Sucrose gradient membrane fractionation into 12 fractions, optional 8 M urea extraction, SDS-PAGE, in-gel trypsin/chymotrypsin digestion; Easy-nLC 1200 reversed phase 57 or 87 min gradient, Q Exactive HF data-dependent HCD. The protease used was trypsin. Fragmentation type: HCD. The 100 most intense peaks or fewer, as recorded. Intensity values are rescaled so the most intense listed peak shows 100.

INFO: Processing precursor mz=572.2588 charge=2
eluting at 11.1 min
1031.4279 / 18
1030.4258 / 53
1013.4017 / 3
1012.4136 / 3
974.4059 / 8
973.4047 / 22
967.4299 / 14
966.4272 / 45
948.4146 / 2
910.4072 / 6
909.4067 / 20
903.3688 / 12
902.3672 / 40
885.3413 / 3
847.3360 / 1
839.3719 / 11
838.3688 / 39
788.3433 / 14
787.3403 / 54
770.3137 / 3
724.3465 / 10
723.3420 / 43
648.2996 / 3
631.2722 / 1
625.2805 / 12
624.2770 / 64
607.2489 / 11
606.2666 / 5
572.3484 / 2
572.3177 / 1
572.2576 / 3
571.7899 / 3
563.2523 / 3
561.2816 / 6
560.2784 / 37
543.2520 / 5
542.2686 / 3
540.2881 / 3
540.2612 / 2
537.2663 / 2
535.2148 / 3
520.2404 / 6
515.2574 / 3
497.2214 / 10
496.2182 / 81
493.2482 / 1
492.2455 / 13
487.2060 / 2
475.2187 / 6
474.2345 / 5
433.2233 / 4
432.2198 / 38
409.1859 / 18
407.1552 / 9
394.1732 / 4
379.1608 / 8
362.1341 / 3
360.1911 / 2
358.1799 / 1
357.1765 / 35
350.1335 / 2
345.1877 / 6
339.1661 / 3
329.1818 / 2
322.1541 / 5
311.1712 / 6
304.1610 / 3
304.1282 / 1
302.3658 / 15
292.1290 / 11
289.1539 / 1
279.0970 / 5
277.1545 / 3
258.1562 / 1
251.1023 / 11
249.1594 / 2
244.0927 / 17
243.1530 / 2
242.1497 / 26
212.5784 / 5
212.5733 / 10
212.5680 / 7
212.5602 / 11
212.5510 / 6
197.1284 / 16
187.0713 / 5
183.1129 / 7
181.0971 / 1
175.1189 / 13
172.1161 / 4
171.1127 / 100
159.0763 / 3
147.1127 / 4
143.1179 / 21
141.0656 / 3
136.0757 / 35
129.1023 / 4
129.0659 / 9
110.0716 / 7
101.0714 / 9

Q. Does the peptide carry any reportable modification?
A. Yes, the peptide is modified: deamidation on N4 and oxidation on M9.

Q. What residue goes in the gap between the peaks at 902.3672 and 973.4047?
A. Spacing 71.0375 -> alanine (A), residue mass 71.0371.

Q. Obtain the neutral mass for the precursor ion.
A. 1142.503 Da, from (m/z − 1.00728) × 2.

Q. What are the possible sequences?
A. LGAN(+0.98)YQSSM(+15.99)R, probability 0.99

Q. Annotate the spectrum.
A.
- immonium Q, 101.0714
- internal-GA, 129.0659
- immonium Y, 136.0757
- a2, 143.1179
- internal-AN(+0.98)-CO, 159.0763
- b2, 171.1127
- b2 isotope, 172.1161
- y1, 175.1189
- internal-AN(+0.98), 187.0713
- b3, 242.1497
- b3 isotope, 243.1530
- internal-GAN(+0.98), 244.0927
- internal-N(+0.98)Y-CO, 251.1023
- y2-CH4SO, 258.1562
- internal-N(+0.98)Y, 279.0970
- internal-YQ, 292.1290
- y5-NH3 2+, 304.1282
- y2, 322.1541
- a4, 329.1818
- b4-H2O, 339.1661
- y3-CH4SO, 345.1877
- internal-AN(+0.98)Y, 350.1335
- b4, 357.1765
- b4 isotope, 358.1799
- internal-YQS, 379.1608
- y6 2+, 394.1732
- internal-N(+0.98)YQ, 407.1552
- y3, 409.1859
- y4-CH4SO, 432.2198
- y4-CH4SO isotope, 433.2233
- y8 2+, 487.2060
- a5, 492.2455
- a5 isotope, 493.2482
- y4, 496.2182
- y4 isotope, 497.2214
- b5, 520.2404
- p-CH4SO 2+, 540.2612
- y5-CH4SO, 560.2784
- y5-CH4SO isotope, 561.2816
- p-H2O 2+, 563.2523
- p 2+, 572.2576
- y5-H2O, 606.2666
- y5-NH3, 607.2489
- y5, 624.2770
- y5 isotope, 625.2805
- b6-NH3, 631.2722
- b6, 648.2996
- y6-CH4SO, 723.3420
- y6-CH4SO isotope, 724.3465
- y6-NH3, 770.3137
- y6, 787.3403
- y6 isotope, 788.3433
- y7-CH4SO, 838.3688
- y7-CH4SO isotope, 839.3719
- y7-NH3, 885.3413
- y7, 902.3672
- y7 isotope, 903.3688
- y8-CH4SO, 909.4067
- y8-CH4SO isotope, 910.4072
- y9-CH4SO, 966.4272
- y9-CH4SO isotope, 967.4299
- y8, 973.4047
- y8 isotope, 974.4059
- y9-H2O, 1012.4136
- y9-NH3, 1013.4017
- y9, 1030.4258
- y9 isotope, 1031.4279

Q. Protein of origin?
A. Transporter (JBJ86_07890, A0A128XDU8), residues 259 to 268 (not unique: other genes encoding it, 2).

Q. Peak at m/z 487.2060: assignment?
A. That peak, m/z 487.2060, is y8 2+: the last 8 residues (ANYQSSMR), charge 2+.